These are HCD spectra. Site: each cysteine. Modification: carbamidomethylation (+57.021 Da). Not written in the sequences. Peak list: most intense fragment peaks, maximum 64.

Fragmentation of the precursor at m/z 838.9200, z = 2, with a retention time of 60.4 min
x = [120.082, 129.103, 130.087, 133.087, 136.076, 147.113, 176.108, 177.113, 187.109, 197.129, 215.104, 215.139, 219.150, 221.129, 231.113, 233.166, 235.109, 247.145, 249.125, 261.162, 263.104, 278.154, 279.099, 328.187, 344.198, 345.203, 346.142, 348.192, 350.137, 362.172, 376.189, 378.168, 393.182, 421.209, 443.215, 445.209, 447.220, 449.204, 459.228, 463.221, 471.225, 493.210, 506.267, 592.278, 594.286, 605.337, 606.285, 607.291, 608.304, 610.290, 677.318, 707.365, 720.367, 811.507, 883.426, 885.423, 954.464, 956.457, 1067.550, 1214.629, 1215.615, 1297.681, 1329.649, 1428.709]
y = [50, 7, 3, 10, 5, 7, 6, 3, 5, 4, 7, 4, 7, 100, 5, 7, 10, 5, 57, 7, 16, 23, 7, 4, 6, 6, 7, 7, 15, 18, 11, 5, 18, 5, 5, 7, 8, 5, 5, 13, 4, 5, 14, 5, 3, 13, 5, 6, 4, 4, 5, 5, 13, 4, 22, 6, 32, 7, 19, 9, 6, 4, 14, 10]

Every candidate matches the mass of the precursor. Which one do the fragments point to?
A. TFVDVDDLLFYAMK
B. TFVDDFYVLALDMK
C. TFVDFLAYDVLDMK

Option C. Compare the matched b and y ions: 9 for A, 10 for B and 16 for C.

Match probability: 99%
Annotated peaks: 147.113 -> y1+ +K, 278.154 -> y2+ +M, 393.182 -> y3+ +D, 506.267 -> y4+ +L, 605.337 -> y5+ +V, 720.367 -> y6+ +D, 883.426 -> y7+ +Y, 954.464 -> y8+ +A, 1067.550 -> y9+ +L, 1214.629 -> y10+ +F, 1329.649 -> y11+ +D, 1428.709 -> y12+ +V, 249.125 -> b2+ +TF, 348.192 -> b3+ +V, 463.221 -> b4+ +D, 610.290 -> b5+ +F, 129.103 -> y1-H2O+, 130.087 -> y1-NH3+, 231.113 -> b2-H2O+, 445.209 -> b4-H2O+, 592.278 -> b5-H2O+, 221.129 -> a2+, 187.109 -> internal VD-CO, 215.104 -> internal VD, 219.150 -> internal FV-CO, 233.166 -> internal FL-CO, 235.109 -> internal AY, 247.145 -> internal FV, 261.162 -> internal FL, 263.104 -> internal DF, 279.099 -> internal YD, 328.187 -> internal DVL, 350.137 -> internal AYD, 362.172 -> internal FVD, 376.189 -> internal DFL, 378.168 -> internal YDV, 443.215 -> internal DVLD, 449.204 -> internal AYDV, 459.228 -> internal VLDM, 120.082 -> immonium F, 136.076 -> immonium Y